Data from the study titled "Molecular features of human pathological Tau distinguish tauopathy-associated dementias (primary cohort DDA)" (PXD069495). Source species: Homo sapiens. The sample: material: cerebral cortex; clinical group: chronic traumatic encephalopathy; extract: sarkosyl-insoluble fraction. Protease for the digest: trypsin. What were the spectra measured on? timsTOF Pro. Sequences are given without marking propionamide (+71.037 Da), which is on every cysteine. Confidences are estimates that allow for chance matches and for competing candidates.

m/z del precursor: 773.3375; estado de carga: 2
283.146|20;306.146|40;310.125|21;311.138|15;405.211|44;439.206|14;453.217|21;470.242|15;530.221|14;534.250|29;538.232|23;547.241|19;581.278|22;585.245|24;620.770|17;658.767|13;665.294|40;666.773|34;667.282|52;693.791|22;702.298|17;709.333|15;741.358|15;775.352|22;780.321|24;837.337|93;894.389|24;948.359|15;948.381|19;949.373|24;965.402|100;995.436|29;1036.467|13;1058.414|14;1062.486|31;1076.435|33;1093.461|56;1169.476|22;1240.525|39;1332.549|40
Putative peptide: AAYFQQGDMESNGK (prob. 99%)
Formula: C65H96N18O24S | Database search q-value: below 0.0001 | Protein match: Glucose-6-phosphate isomerase (GPI, P06744) | Protein positions: 349-362 | Taxon: Homo sapiens | Precursor neutral mass: 1544.660 Da | Order not shown by the fragments: S11-K14
Explained peaks:
283.146: int YF-CO
306.146: b3
311.138: int YF
405.211: y4
453.217: b4
534.250: y5
538.232: y10-H2O 2+
547.241: y10 2+
581.278: b5
620.770: y11 2+
665.294: y6
693.791: y12-NH3 2+
702.298: y12 2+
709.333: b6
780.321: y7
837.337: y8
948.381: y9-NH3
965.402: y9
1076.435: y10-NH3
1093.461: y10
1240.525: y11